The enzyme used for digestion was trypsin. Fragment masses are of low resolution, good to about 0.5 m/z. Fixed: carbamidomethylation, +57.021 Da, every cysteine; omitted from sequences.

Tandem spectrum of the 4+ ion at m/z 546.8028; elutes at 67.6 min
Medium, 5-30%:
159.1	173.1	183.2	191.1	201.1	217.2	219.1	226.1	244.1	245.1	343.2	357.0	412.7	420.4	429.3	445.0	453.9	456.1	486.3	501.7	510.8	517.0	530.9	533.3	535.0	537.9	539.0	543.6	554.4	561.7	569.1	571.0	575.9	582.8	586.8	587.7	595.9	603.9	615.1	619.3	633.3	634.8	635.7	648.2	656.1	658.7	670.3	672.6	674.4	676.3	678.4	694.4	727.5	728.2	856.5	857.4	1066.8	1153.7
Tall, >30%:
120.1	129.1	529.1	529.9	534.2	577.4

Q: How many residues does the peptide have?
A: Residue count: 19.

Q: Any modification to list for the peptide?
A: None to report.

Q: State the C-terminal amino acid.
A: Lysine (K).

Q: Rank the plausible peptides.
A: FALDKVPFLSPLEGHICLK
Confidence in the match: 99%

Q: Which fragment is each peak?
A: 120.1 Imm-F; 129.1 y1-H2O; 191.1 a2; 219.1 b2; 420.4 y3; 429.3 b4-H2O; 533.3 y4; 534.2 y9²⁺; 577.4 y10²⁺; 656.1 b12-H2O²⁺ or y17³⁺; 670.3 y5; 674.4 b6; 727.5 y6; 856.5 y7; 857.4 y7 iso1; 1066.8 y9; 1153.7 y10

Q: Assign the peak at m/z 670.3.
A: m/z 670.3 = y5; the last 5 residues (HICLK), charge 1+.

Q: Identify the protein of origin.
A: Anillin (Anln, Q8K298), residues 954 to 972.